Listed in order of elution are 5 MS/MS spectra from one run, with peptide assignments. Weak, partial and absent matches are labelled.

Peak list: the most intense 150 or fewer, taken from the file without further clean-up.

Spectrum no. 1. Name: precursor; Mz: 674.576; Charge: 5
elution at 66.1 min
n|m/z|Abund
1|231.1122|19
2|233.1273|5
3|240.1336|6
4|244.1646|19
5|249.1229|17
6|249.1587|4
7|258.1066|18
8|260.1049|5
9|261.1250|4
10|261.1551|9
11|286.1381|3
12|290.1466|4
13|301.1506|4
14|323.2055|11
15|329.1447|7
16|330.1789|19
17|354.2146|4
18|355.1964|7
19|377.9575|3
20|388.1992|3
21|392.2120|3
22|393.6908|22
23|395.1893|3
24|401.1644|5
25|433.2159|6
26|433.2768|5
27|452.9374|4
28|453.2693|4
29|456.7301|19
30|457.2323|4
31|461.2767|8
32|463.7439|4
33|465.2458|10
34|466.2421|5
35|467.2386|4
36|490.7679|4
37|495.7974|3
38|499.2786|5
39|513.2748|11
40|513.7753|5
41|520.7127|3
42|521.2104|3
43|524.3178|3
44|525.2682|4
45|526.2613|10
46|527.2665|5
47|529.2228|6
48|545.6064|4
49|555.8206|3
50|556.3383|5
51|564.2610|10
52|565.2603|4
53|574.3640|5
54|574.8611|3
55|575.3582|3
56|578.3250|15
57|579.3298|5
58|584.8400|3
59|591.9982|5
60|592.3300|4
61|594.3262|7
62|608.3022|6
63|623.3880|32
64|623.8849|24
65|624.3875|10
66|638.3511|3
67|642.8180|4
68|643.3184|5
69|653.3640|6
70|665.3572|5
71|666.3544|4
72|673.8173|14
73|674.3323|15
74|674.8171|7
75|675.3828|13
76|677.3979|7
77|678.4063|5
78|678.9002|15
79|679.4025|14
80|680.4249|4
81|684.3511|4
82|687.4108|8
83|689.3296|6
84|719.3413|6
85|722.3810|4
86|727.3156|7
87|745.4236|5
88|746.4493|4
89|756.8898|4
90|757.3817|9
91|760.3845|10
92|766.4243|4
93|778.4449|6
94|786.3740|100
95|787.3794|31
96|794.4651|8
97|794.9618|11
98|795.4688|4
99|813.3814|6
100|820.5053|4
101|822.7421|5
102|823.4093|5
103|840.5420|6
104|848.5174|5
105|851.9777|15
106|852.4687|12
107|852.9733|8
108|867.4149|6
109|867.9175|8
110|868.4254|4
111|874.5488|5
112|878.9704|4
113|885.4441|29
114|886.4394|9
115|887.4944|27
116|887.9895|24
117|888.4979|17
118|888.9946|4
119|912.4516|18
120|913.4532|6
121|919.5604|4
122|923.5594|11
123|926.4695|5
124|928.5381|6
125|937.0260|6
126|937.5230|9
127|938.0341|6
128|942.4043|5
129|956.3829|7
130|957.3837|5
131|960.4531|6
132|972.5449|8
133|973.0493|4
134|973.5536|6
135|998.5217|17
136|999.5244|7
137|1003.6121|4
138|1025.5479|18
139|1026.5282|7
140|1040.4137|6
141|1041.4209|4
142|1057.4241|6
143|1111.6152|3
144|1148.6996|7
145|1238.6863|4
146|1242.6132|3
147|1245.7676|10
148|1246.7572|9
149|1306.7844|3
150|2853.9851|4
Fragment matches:
244.1646 y2
923.5594 y9
1148.6996 y11
1245.7676 y12
623.3880 y12^2+
687.4108 y13^2+
794.4651 y15^2+
851.9777 y16^2+
887.4944 y17^2+
591.9982 y17^3+
937.0260 y18^2+
972.5449 y19^2+
249.1229 b2
461.2767 b4
574.3640 b5
928.5381 b8
1238.6863 b12
354.2146 y3-18
355.1964 y3-17
678.9002 y13-17^2+
878.9704 y17-17^2+
231.1122 b2-18
330.1789 b3-18
556.3383 b5-18
433.2768 a4
240.1336 int(PAA)
258.1066 int(AGE)
286.1381 int(VAD)
323.2055 int(PPK)
329.1447 int(AAGE)
395.1893 int(PEPA)
401.1644 int(ADVD)
592.3300 y17^3+ isotope
623.8849 y12^2+ isotope
624.3875 y12^2+ 2nd isotope
679.4025 y13-17^2+ isotope
794.9618 y15^2+ isotope
795.4688 y15^2+ 2nd isotope
887.9895 y17^2+ isotope
888.4979 y17^2+ 2nd isotope
888.9946 y17^2+ 3rd isotope
937.5230 y18^2+ isotope
973.0493 y19^2+ isotope
973.5536 y19^2+ 2nd isotope
Best hit: FTVLIKPEPAAAGEAVADVDQPPKPAAALKQPK via the M+1 peak (0.90)
Matched intensity: 36%
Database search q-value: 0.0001
Order taken from the database: F1-T2, V3-L4, K6-E8, P9-A12, G13-E14, V19-D20, P23-K24, P25-Q31, P32-K33

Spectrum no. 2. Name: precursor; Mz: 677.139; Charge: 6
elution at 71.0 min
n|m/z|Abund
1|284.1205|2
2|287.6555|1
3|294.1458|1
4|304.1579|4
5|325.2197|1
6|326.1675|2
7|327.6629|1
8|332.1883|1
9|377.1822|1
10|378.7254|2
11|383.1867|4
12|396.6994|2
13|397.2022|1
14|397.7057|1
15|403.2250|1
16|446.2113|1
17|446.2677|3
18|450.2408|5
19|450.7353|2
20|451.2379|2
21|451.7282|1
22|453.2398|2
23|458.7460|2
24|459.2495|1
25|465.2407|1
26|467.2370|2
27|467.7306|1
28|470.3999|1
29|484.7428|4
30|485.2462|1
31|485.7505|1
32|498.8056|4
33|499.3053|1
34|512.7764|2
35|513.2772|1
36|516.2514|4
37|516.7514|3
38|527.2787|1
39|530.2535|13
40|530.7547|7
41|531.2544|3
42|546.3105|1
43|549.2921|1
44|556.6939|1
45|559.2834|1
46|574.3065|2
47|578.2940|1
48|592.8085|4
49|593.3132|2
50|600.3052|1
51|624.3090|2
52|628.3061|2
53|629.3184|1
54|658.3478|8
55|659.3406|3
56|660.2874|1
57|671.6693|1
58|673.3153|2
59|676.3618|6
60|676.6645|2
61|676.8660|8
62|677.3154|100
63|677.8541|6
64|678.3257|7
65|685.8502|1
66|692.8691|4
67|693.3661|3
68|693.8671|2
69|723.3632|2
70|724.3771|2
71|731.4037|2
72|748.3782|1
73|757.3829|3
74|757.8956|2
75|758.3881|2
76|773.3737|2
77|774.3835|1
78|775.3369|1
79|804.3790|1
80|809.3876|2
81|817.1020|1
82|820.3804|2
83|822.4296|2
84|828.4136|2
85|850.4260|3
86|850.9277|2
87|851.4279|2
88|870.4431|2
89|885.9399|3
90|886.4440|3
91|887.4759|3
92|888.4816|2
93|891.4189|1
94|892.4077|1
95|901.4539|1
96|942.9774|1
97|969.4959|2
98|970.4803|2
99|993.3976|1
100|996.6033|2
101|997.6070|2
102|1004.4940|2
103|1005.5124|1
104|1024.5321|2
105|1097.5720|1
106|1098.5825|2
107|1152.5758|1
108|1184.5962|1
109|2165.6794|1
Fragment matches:
332.1883 y3
403.2250 y4
731.4037 y7
887.4759 y9
1024.5321 y10
512.7764 y10^2+
685.8502 y13^2+
574.3065 b5
287.6555 b5^2+
450.2408 b8^2+
530.2535 b9^2+
628.3061 b11^2+
870.4431 y9-17
546.3105 a5
513.2772 y10^2+ isotope
530.7547 b9^2+ isotope
531.2544 b9^2+ 2nd isotope
888.4816 y9 isotope
Best hit: HLSVHPLDC[+57.0215]PVC[+57.0215]DADGHC[+57.0215]ELQDMAFQHGVTNLANAK via the M+1 peak (0.75) or HLSVHPLDC[+57.0215]PVC[+57.0215]DADGHC[+57.0215]ELQ[+0.9840]DMAFQHGVTNLANAK (0.10) or HLSVHPLDC[+57.0215]PVC[+57.0215]DADGHC[+57.0215]ELQDMAFQ[+0.9840]HGVTNLANAK (0.05)

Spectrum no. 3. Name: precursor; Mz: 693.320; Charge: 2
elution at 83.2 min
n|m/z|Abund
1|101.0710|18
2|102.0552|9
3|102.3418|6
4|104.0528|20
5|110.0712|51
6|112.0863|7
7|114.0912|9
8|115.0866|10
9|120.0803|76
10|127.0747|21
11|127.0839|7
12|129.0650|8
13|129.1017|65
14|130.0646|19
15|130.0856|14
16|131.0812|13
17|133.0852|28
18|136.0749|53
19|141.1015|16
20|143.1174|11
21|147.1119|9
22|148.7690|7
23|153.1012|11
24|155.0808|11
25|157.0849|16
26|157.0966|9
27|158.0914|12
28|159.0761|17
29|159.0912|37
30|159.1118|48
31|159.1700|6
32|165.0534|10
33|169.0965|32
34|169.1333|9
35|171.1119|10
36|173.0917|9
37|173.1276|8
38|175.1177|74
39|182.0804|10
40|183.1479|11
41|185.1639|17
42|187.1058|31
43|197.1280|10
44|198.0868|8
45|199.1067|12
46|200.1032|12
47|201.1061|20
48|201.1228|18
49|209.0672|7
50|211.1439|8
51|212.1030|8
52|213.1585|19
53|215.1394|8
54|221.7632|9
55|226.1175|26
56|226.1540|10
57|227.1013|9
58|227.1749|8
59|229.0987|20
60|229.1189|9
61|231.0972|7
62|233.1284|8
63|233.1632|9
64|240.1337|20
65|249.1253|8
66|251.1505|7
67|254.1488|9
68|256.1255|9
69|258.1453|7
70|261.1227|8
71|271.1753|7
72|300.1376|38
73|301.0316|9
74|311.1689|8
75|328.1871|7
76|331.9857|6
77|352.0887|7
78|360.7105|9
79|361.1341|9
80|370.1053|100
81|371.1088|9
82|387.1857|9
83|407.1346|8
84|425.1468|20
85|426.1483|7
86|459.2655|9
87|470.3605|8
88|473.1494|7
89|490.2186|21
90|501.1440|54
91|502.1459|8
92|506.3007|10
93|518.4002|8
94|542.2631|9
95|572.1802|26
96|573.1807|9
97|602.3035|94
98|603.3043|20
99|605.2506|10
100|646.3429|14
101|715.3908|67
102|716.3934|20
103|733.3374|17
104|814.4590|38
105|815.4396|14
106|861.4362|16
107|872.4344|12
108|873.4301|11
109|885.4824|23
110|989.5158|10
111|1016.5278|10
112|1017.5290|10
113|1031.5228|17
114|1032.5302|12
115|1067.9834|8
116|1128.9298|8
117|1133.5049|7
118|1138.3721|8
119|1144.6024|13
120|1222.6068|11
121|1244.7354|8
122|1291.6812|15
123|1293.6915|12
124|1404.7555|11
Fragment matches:
175.1177 y1
602.3035 y5
715.3908 y6
814.4590 y7
885.4824 y8
1016.5278 y9
370.1053 b3
501.1440 b4
572.1802 b5
158.0914 y1-17
352.0887 b3-18
473.1494 a4
300.1376 int(PMA)
101.0710 imm. Q
102.0552 imm. E
104.0528 imm. M
112.0863 imm. R-17
371.1088 b3 isotope
502.1459 b4 isotope
573.1807 b5 isotope
603.3043 y5 isotope
716.3934 y6 isotope
1017.5290 y9 isotope
Best hit: C[+39.9949]EPMAVLPMAQR (0.70)

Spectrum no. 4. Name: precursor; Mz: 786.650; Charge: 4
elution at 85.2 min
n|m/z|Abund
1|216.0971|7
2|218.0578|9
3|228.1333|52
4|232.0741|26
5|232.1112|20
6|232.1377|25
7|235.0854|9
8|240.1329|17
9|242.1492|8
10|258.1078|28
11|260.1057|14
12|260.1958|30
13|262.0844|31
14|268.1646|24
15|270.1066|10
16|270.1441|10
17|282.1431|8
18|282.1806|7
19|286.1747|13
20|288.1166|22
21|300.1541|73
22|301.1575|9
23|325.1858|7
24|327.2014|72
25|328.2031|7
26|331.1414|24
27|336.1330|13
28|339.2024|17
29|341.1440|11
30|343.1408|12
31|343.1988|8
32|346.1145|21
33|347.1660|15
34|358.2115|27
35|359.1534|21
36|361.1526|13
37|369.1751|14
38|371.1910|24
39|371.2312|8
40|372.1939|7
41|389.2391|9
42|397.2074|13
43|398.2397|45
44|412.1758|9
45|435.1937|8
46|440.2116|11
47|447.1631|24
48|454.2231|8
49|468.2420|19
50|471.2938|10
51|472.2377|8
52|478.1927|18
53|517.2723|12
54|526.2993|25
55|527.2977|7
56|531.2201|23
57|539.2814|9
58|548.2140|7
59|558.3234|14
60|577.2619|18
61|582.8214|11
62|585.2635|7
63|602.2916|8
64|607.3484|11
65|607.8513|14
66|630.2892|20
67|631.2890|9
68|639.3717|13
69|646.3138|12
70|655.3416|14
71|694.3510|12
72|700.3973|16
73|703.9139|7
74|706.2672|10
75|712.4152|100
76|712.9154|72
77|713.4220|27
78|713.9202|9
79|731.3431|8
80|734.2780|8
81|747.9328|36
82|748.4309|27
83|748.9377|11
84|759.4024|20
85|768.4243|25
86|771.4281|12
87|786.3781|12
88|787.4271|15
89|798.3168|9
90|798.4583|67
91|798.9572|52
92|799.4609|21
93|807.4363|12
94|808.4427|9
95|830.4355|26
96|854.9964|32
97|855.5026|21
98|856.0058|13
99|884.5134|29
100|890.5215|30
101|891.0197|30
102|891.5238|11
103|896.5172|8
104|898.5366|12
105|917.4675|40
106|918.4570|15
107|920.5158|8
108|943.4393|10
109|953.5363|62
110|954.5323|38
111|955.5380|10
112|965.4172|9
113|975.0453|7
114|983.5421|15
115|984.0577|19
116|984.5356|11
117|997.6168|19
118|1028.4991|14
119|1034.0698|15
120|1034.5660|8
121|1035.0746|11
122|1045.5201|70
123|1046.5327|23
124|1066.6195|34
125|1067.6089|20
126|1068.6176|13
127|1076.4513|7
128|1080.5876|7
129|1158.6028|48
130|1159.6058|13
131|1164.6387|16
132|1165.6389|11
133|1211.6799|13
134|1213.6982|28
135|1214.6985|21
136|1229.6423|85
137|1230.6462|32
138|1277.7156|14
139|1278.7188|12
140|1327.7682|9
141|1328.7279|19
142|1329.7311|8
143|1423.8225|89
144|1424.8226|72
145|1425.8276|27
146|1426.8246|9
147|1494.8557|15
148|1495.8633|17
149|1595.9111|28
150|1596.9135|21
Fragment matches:
260.1958 y2
389.2391 y3
526.2993 y4
655.3416 y5
768.4243 y6
896.5172 y7
953.5363 y8
1066.6195 y9
1213.6982 y10
607.3484 y10^2+
1423.8225 y12
712.4152 y12^2+
1494.8557 y13
747.9328 y13^2+
1595.9111 y14
798.4583 y14^2+
854.9964 y15^2+
890.5215 y16^2+
983.5421 y18^2+
1034.0698 y19^2+
300.1541 b3
371.1910 b4
531.2201 b5
630.2892 b6
731.3431 b7
1076.4513 b10
371.2312 y3-18
975.0453 y18-17^2+
282.1431 b3-18
343.1988 a4
602.2916 a6
258.1078 int(GEA)
268.1646 int(AIT-18)
270.1066 int(TGE-18)
270.1441 int(TAP)
282.1806 int(APL)
286.1747 int(AIT)
288.1166 int(TGE)
331.1414 int(VAC[+57.0215])
343.1408 int(C[+57.0215]VT-18)
346.1145 int(C[+57.0215]GQ)
358.2115 int(PLF)
359.1534 int(TGEA)
361.1526 int(C[+57.0215]VT)
447.1631 int(TC[+57.0215]GQ)
471.2938 int(PLFL)
301.1575 b3 isotope
372.1939 b4 isotope
527.2977 y4 isotope
607.8513 y10^2+ isotope
631.2890 b6 isotope
712.9154 y12^2+ isotope
713.4220 y12^2+ 2nd isotope
713.9202 y12^2+ 3rd isotope
748.4309 y13^2+ isotope
748.9377 y13^2+ 2nd isotope
798.9572 y14^2+ isotope
799.4609 y14^2+ 2nd isotope
855.5026 y15^2+ isotope
856.0058 y15^2+ 2nd isotope
891.0197 y16^2+ isotope
891.5238 y16^2+ 2nd isotope
954.5323 y8 isotope
955.5380 y8 2nd isotope
1034.5660 y19^2+ isotope
1035.0746 y19^2+ 2nd isotope
1214.6985 y10 isotope
1424.8226 y12 isotope
1425.8276 y12 2nd isotope
1426.8246 y12 3rd isotope
1495.8633 y13 isotope
1596.9135 y14 isotope
Best hit: AEVAC[+57.0215]VTC[+57.0215]GQTGEAITAPLFLGKLEHEIK via the M+1 peak (0.98)
Matched intensity: 55%
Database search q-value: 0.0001
Order taken from the database: A1-V3, C8-Q10, G12-E13, P18-L19, I28-K29

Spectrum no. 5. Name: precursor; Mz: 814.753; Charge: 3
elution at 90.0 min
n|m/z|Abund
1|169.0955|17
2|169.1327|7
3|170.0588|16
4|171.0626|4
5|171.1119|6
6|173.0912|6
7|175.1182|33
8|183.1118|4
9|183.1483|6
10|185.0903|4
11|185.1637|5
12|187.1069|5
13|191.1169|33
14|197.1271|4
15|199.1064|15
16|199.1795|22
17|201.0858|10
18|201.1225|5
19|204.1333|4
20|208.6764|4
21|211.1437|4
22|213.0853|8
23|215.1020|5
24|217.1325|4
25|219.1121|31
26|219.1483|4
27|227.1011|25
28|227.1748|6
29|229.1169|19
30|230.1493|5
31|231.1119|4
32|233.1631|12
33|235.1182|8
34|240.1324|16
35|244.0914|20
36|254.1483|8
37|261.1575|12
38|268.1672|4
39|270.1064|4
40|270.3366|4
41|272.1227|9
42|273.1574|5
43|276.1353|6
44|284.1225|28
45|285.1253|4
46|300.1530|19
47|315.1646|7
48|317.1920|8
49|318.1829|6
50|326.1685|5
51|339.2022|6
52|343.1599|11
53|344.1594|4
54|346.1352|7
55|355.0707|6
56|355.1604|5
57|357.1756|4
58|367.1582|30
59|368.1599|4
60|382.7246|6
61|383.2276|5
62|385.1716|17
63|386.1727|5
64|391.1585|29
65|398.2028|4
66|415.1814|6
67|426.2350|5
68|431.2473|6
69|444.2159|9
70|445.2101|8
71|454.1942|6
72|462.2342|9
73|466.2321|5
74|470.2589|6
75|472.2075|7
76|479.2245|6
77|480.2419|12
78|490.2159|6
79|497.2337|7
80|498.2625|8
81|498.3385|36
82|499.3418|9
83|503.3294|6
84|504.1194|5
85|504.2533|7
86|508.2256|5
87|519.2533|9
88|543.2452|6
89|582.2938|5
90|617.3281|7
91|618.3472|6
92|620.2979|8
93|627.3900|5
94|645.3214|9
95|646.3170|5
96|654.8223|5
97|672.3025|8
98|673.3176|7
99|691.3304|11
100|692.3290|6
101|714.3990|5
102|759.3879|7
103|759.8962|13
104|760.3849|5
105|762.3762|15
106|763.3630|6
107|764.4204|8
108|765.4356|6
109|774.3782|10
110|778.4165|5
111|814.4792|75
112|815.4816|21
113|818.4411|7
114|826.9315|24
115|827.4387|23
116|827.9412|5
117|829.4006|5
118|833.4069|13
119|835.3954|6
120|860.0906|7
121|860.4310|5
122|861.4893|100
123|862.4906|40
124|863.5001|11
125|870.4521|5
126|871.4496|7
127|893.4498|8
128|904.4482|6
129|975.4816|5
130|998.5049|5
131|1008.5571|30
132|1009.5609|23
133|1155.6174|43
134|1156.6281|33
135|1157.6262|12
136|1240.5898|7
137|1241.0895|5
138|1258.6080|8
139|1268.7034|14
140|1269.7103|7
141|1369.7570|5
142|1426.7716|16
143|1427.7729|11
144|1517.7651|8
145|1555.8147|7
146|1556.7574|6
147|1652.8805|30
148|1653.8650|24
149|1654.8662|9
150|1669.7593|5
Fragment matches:
175.1182 y1
498.3385 y4
627.3900 y5
382.7246 y6^2+
861.4893 y7
431.2473 y7^2+
1008.5571 y8
1155.6174 y9
1268.7034 y10
1369.7570 y11
1426.7716 y12
1555.8147 y13
778.4165 y13^2+
1652.8805 y14
826.9315 y14^2+
219.1121 b2
276.1353 b3
391.1585 b4
818.4411 y14-17^2+
472.2075 b5-18
672.3025 b7-18
191.1169 a2
244.0914 int(AGD)
272.1227 int(GDV)
284.1225 int(PEG)
300.1530 int(VEA)
326.1685 int(VPE)
343.1599 int(AGDV)
385.1716 int(PEGT)
415.1814 int(DVEA)
645.3214 int(PEGTIF)
285.1253 int(PEG) isotope
383.2276 y6^2+ isotope
386.1727 int(PEGT) isotope
499.3418 y4 isotope
827.4387 y14^2+ isotope
827.9412 y14^2+ 2nd isotope
862.4906 y7 isotope
863.5001 y7 2nd isotope
1009.5609 y8 isotope
1156.6281 y9 isotope
1157.6262 y9 2nd isotope
1269.7103 y10 isotope
1427.7729 y12 isotope
Best hit: FAGDVEAVPEGTIFFPHEPILR via the M+1 peak (0.99)
Matched intensity: 47%
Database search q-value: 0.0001
Order taken from the database: F1-A2, V5-V8, P19-L21

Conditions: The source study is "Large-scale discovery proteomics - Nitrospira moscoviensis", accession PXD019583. Sample organism: Nitrospira moscoviensis. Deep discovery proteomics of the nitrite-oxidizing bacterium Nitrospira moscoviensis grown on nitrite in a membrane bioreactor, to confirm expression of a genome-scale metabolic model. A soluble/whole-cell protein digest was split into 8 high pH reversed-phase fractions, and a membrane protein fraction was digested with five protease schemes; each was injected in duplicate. The sample: run type: fraction series; strain: M-1; genome: NZ_CP011801.1; material: cells; medium: NOB mineral salts medium with nitrite; setting: membrane bioreactor, steady state; extract: soluble protein fraction, high pH reversed-phase fractionated; fraction: high pH fraction 6. Proteolysis: trypsin. The mass spectrometer was Q Exactive.